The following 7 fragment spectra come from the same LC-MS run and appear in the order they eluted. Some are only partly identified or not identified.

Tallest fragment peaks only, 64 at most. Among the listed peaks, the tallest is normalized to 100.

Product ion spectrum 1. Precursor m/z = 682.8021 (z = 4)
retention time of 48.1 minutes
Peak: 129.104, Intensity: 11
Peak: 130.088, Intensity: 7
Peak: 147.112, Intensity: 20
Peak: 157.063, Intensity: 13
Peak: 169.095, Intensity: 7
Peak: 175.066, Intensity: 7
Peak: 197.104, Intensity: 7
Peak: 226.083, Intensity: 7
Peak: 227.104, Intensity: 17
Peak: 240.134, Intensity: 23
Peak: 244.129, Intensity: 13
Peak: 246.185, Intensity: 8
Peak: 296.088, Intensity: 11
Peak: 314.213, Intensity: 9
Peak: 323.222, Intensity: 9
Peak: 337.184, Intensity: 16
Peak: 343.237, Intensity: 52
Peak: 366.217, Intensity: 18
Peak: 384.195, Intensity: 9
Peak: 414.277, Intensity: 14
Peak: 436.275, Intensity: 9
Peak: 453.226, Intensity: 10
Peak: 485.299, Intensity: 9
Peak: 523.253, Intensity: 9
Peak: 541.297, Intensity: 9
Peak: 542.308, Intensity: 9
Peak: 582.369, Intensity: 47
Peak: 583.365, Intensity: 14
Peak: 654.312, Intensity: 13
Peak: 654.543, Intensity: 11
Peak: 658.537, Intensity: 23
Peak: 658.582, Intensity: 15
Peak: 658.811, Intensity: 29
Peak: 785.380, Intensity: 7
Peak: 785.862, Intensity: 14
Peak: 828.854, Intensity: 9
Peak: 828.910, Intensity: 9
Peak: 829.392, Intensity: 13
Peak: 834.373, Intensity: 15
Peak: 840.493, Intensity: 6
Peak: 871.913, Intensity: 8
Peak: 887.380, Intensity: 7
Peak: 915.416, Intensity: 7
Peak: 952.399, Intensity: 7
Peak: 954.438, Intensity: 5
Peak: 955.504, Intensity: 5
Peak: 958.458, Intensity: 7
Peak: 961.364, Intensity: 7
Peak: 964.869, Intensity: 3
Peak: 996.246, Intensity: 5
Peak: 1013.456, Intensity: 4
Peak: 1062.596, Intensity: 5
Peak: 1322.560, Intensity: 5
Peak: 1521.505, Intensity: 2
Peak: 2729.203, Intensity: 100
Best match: KGKPESSSSSSGDES(ph)DEDEKPAAPVK (30%) / KGKPESSSSSS(ph)GDESDEDEKPAAPVK (25%) / KGKPESSSSS(ph)SGDESDEDEKPAAPVK (15%) / KGKPESSSS(ph)SSGDESDEDEKPAAPVK (15%) / anything else (15%)
Same sequence; the site is what is uncertain.
Annotated peaks, assuming the first:
m/z 147.112: y1
m/z 246.185: y2
m/z 343.237: y3
m/z 414.277: y4
m/z 485.299: y5
m/z 582.369: y6
m/z 314.213: b3
m/z 129.104: y1-H2O
m/z 130.088: y1-NH3
m/z 871.913: y17-H3PO4^2
m/z 915.416: y18-H3PO4^2
m/z 169.095: b2-NH3
m/z 958.458: b10-NH3
m/z 523.253: b11-NH3^2
m/z 240.134: internal PAA

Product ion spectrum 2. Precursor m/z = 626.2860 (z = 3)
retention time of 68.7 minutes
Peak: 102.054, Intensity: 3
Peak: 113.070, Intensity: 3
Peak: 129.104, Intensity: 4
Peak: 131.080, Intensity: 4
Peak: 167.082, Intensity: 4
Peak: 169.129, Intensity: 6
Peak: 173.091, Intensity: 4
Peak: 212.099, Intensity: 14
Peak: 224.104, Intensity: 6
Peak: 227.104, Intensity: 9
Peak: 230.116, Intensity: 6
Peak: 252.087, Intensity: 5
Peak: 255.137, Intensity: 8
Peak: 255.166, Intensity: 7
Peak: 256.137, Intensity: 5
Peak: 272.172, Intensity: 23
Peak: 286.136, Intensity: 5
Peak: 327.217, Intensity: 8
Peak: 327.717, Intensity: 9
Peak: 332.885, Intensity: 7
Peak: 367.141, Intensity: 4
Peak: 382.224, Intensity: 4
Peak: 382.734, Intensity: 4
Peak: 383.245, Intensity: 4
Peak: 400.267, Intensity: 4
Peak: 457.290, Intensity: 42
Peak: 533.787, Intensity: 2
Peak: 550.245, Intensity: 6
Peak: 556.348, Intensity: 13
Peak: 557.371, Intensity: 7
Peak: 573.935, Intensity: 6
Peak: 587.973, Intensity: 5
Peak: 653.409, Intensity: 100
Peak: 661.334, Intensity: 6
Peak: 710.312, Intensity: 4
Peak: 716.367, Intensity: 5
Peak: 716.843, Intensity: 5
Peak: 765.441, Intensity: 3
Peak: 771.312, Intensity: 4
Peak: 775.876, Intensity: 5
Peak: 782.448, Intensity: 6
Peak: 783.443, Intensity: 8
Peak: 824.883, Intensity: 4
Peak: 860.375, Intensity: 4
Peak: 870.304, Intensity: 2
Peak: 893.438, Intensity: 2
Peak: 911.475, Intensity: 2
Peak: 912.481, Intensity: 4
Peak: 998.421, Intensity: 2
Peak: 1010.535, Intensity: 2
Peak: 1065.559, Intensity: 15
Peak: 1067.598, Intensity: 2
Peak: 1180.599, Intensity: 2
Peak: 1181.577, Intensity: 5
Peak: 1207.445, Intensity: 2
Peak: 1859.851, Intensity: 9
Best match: ASATQS(ph)ADGPEEPVGKPR (65%) / AS(ph)ATQSADGPEEPVGKPR (20%) / ASAT(ph)QSADGPEEPVGKPR (15%)
Same sequence; the site is what is uncertain.
Annotated peaks, assuming the first:
m/z 272.172: y2
m/z 400.267: y3
m/z 457.290: y4
m/z 556.348: y5
m/z 653.409: y6
m/z 782.448: y7
m/z 1065.559: y10
m/z 1180.599: y11
m/z 230.116: b3
m/z 383.245: y3-NH3
m/z 212.099: b3-H2O
m/z 131.080: a2
m/z 173.091: internal AT
m/z 227.104: internal PE
m/z 102.054: imm E

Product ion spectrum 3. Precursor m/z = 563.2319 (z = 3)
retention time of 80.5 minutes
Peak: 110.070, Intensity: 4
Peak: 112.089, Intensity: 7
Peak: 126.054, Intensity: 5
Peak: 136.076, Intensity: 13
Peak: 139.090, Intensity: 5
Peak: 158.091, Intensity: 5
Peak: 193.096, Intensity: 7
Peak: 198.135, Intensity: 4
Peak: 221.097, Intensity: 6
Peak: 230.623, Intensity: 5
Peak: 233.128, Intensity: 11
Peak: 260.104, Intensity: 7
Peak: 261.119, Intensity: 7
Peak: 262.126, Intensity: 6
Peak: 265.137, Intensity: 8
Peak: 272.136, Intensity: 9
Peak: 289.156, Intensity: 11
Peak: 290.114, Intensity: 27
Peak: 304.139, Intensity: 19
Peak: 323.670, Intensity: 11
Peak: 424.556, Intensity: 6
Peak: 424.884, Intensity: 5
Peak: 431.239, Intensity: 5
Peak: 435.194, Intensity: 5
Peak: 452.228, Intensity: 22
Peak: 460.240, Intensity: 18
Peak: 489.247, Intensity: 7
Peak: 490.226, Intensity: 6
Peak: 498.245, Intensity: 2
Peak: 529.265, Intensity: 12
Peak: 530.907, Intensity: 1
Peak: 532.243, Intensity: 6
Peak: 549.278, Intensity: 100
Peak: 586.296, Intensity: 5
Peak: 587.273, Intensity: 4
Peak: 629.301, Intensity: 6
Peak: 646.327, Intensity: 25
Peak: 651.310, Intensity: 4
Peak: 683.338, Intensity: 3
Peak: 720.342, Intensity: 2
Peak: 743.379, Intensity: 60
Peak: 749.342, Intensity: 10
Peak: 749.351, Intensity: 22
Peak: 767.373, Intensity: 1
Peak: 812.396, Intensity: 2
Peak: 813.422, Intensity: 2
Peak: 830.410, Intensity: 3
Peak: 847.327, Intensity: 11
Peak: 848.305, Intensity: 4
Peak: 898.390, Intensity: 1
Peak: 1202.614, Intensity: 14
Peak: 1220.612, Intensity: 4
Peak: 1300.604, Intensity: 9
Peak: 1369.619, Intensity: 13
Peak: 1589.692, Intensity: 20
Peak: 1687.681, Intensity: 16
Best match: GYS(ph)PHRS(ph)PPPYGGR (98%)
PTMs: phosphorylation on S3 and phosphorylation on S7
Annotated peaks:
m/z 289.156: y3
m/z 452.228: y4
m/z 549.278: y5
m/z 646.327: y6
m/z 323.670: y6^2
m/z 743.379: y7
m/z 1300.604: y11
m/z 158.091: y1-NH3
m/z 272.136: y3-NH3
m/z 435.194: y4-NH3
m/z 532.243: y5-NH3
m/z 629.301: y6-NH3
m/z 812.396: y8-H3PO4
m/z 1202.614: y11-H3PO4
m/z 1369.619: y12-H3PO4
m/z 290.114: b3-H3PO4
m/z 847.327: b7-H3PO4
m/z 193.096: a2
m/z 1687.681: precursor
m/z 110.070: imm H
m/z 136.076: imm Y

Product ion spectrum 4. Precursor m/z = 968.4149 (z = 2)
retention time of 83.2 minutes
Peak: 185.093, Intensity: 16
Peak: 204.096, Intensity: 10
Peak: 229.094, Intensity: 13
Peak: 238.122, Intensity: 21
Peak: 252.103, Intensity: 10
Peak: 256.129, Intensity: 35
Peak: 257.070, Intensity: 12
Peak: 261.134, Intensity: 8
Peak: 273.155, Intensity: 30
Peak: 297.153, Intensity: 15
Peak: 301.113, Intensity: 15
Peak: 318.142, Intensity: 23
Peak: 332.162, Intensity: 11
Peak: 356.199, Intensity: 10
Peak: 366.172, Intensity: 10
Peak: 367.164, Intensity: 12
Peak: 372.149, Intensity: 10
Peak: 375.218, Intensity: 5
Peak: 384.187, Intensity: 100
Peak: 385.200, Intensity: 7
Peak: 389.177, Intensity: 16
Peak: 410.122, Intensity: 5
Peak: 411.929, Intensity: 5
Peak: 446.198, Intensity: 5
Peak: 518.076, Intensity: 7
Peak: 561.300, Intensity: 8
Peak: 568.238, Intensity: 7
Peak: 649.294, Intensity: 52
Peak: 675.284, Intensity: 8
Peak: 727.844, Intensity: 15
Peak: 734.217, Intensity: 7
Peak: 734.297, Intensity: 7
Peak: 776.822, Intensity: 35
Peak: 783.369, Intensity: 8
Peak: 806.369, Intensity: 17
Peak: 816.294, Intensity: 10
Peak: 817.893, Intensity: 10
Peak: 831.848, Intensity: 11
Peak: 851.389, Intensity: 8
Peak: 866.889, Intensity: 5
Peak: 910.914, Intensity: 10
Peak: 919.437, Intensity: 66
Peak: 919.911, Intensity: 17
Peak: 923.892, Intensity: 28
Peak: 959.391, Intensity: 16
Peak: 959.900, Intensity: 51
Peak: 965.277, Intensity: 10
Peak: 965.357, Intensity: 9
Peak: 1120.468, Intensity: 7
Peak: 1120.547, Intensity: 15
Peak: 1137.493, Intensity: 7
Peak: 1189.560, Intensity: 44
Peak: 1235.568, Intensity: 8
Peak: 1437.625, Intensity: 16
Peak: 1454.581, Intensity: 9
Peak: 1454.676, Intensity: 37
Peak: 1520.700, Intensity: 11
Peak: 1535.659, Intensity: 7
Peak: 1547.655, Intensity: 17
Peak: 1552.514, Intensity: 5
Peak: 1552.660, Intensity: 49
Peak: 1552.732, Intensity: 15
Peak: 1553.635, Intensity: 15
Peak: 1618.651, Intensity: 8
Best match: SPAQPPQREES(ph)PYANNA (99%)
PTMs: phosphorylation on S11
Annotated peaks:
m/z 204.096: y2
m/z 318.142: y3
m/z 389.177: y4
m/z 649.294: y6
m/z 816.294: y7
m/z 1552.660: y13
m/z 776.822: y13^2
m/z 185.093: b2
m/z 256.129: b3
m/z 384.187: b4
m/z 1120.547: b10
m/z 1547.655: b13
m/z 923.892: b16^2
m/z 301.113: y3-NH3
m/z 372.149: y4-NH3
m/z 1454.676: y13-H3PO4
m/z 727.844: y13-H3PO4^2
m/z 831.848: y14-H2O^2
m/z 238.122: b3-H2O
m/z 366.172: b4-H2O
m/z 367.164: b4-NH3
m/z 1189.560: b11-H3PO4
m/z 1520.700: b14-H3PO4
m/z 817.893: b15-H3PO4^2
m/z 919.437: precursor-H3PO4^2
m/z 959.900: precursor-NH3^2
m/z 229.094: internal NN
m/z 297.153: internal PAQ
m/z 332.162: internal PYA

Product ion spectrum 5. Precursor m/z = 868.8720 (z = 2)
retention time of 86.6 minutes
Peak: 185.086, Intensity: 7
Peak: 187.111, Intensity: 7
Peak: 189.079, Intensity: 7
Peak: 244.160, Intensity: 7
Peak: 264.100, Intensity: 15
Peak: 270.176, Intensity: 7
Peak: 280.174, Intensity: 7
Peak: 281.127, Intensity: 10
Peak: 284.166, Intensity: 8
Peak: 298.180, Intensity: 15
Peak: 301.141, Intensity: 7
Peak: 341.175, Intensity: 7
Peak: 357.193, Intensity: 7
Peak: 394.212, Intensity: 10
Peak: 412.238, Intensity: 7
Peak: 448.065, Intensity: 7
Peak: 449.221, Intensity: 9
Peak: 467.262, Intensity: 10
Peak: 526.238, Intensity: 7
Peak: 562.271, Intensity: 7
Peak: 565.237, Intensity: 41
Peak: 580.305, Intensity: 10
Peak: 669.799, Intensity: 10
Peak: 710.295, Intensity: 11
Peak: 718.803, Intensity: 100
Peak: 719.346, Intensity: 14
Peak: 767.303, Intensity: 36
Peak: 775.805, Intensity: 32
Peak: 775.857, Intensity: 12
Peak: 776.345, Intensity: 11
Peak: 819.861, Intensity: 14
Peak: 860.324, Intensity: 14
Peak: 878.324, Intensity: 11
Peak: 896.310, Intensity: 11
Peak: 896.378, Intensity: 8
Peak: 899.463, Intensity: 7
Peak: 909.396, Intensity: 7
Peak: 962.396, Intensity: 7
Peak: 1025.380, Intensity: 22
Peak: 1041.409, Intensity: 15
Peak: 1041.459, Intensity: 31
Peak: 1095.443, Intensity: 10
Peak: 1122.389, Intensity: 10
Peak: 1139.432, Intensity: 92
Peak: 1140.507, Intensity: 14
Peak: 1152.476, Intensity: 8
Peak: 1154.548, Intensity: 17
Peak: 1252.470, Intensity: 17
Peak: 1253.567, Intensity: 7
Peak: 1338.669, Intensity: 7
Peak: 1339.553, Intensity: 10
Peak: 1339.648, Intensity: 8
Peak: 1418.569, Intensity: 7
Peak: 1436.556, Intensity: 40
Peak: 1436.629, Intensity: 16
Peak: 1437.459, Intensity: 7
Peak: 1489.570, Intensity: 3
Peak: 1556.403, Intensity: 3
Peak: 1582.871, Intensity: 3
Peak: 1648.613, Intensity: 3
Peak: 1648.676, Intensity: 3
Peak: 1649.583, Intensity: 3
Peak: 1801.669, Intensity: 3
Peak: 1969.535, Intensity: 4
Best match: VSNPSINEESDGPS(ph)PK (99%)
PTMs: phosphorylation on S14
Annotated peaks:
m/z 565.237: y5
m/z 767.303: y7
m/z 1025.380: y9
m/z 1139.432: y10
m/z 1339.553: y12
m/z 718.803: y13^2
m/z 187.111: b2
m/z 467.262: y5-H3PO4
m/z 878.324: y8-H2O
m/z 1041.459: y10-H3PO4
m/z 1122.389: y10-NH3
m/z 1154.548: y11-H3PO4
m/z 1418.569: y13-H2O
m/z 710.295: y13-NH3^2
m/z 580.305: b6-H2O
m/z 298.180: internal PSI

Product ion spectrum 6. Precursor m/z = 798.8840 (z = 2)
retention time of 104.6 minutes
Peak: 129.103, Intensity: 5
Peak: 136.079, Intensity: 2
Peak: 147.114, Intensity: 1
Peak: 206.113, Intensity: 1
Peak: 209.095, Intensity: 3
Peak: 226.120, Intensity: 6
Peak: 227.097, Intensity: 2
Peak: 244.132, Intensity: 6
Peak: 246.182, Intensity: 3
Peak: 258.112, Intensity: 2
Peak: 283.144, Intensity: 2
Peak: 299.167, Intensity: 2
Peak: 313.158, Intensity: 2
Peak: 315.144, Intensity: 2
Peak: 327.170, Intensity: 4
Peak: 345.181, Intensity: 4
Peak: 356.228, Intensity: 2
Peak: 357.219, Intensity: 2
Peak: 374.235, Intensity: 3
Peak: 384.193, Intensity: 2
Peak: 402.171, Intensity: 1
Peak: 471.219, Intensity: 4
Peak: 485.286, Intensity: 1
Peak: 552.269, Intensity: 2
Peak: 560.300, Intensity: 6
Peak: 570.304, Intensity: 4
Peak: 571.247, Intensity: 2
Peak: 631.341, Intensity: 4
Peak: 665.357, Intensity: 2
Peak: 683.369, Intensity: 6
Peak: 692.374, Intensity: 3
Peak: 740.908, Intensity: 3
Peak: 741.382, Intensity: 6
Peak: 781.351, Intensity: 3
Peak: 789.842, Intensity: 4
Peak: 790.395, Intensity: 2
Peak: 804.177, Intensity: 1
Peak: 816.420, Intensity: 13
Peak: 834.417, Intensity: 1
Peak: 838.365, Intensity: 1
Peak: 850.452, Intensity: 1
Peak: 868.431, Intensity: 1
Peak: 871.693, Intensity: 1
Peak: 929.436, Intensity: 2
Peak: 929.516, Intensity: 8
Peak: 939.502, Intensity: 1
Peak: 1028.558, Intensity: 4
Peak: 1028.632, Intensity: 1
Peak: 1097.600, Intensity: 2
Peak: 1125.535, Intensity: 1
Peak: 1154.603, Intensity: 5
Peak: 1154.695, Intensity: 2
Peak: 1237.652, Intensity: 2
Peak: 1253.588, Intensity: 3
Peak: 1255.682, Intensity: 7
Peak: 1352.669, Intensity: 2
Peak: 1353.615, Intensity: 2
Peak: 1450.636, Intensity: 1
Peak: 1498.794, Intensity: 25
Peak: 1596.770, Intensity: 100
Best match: DKTGS(ph)VLGQAGEQVK (98%)
PTMs: phosphorylation on S5
Annotated peaks:
m/z 147.114: y1
m/z 246.182: y2
m/z 374.235: y3
m/z 560.300: y5
m/z 631.341: y6
m/z 816.420: y8
m/z 929.516: y9
m/z 1028.558: y10
m/z 1353.615: y13
m/z 741.382: y14^2
m/z 244.132: b2
m/z 345.181: b3
m/z 781.351: b7
m/z 838.365: b8
m/z 1450.636: b14
m/z 129.103: y1-H2O
m/z 356.228: y3-H2O
m/z 357.219: y3-NH3
m/z 1097.600: y11-H3PO4
m/z 1154.603: y12-H3PO4
m/z 1255.682: y13-H3PO4
m/z 692.374: y14-H3PO4^2
m/z 226.120: b2-H2O
m/z 327.170: b3-H2O
m/z 384.193: b4-H2O
m/z 471.219: b5-H3PO4
m/z 683.369: b7-H3PO4
m/z 939.502: b10-H3PO4
m/z 1125.535: b12-H3PO4
m/z 1253.588: b13-H3PO4
m/z 1352.669: b14-H3PO4
m/z 1596.770: precursor

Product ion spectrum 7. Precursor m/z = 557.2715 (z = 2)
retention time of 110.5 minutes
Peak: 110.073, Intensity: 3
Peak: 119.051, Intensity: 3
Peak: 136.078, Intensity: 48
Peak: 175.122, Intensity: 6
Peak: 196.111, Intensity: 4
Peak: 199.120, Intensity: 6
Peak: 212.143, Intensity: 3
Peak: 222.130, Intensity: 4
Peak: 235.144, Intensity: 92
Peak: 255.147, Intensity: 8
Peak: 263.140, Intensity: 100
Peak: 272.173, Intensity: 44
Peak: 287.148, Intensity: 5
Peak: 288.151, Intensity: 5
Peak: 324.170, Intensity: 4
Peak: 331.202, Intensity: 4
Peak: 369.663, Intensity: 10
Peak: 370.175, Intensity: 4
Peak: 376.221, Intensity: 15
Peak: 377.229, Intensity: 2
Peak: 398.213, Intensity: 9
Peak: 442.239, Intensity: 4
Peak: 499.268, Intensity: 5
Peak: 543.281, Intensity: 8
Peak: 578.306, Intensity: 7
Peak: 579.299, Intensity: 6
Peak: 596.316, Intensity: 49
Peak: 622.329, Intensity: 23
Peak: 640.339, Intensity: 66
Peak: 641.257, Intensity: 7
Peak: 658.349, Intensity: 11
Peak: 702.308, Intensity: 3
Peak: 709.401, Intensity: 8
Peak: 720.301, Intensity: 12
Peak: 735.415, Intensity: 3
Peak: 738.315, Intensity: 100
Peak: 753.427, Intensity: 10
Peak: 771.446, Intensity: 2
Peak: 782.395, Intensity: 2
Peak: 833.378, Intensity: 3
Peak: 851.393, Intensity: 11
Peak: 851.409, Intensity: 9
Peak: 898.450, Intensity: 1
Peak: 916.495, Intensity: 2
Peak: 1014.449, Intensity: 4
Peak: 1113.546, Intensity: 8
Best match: VYIPTTS(ph)PR (95%) / VYIPTT(ph)SPR (5%)
Same sequence; the site is what is uncertain.
PTMs: phosphorylation on S7
Annotated peaks, assuming the first:
m/z 175.122: y1
m/z 272.173: y2
m/z 641.257: y5
m/z 738.315: y6
m/z 369.663: y6^2
m/z 851.409: y7
m/z 1014.449: y8
m/z 263.140: b2
m/z 376.221: b3
m/z 255.147: y2-NH3
m/z 442.239: y4-H3PO4
m/z 543.281: y5-H3PO4
m/z 640.339: y6-H3PO4
m/z 720.301: y6-H2O
m/z 753.427: y7-H3PO4
m/z 833.378: y7-H2O
m/z 916.495: y8-H3PO4
m/z 235.144: a2
m/z 136.078: imm Y

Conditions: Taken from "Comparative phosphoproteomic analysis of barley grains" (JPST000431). The sample: organism: Hordeum vulgare; material: seed embryo; extract: phosphopeptide enrichment (HAMMOC). The proteins underwent trypsin digestion. The mass spectrometer used for acquisition was TripleTOF 5600.